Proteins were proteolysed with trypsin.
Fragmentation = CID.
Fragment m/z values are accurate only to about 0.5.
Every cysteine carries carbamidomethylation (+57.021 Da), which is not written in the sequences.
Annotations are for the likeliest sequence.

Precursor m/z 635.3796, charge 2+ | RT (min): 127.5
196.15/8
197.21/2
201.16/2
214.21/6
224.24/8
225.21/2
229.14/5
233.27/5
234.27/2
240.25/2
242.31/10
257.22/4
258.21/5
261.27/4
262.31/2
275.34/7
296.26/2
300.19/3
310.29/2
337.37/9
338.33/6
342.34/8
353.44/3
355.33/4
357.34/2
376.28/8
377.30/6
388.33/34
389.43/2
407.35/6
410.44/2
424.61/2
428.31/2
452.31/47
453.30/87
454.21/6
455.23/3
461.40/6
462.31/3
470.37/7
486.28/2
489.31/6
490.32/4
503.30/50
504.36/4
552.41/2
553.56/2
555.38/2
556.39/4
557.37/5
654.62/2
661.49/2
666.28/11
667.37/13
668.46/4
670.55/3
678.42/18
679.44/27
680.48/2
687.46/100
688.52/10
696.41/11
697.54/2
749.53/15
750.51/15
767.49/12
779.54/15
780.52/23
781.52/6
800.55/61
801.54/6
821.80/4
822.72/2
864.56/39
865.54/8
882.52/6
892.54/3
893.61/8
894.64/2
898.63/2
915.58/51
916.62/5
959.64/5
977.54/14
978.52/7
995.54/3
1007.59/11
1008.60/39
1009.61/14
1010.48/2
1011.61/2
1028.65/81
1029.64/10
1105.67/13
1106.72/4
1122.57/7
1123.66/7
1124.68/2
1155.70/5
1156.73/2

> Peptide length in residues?
It has 11 residues.

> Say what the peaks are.
275.34 y2
388.33 y3
503.30 y4
687.46 y6
800.55 y7
915.58 y8
1028.65 y9
242.31 b2
355.33 b3
470.37 b4
696.41 b6
767.49 b7
882.52 b8
995.54 b9
1123.66 b10
257.22 y2-H2O
258.21 y2-NH3
556.39 y5-H2O
557.37 y5-NH3
898.63 y8-NH3
224.24 b2-H2O
337.37 b3-H2O
452.31 b4-H2O
453.30 b4-NH3
678.42 b6-H2O
679.44 b6-NH3
749.53 b7-H2O
750.51 b7-NH3
864.56 b8-H2O
977.54 b9-H2O
1105.67 b10-H2O
214.21 a2
555.38 a5
389.43 y3 isotope
454.21 b4-NH3 isotope
504.36 y4 isotope
680.48 b6-NH3 isotope
688.52 y6 isotope
697.54 b6 isotope
801.54 y7 isotope
916.62 y8 isotope
1029.64 y9 isotope

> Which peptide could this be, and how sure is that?
1. QILDLLADIQK 99%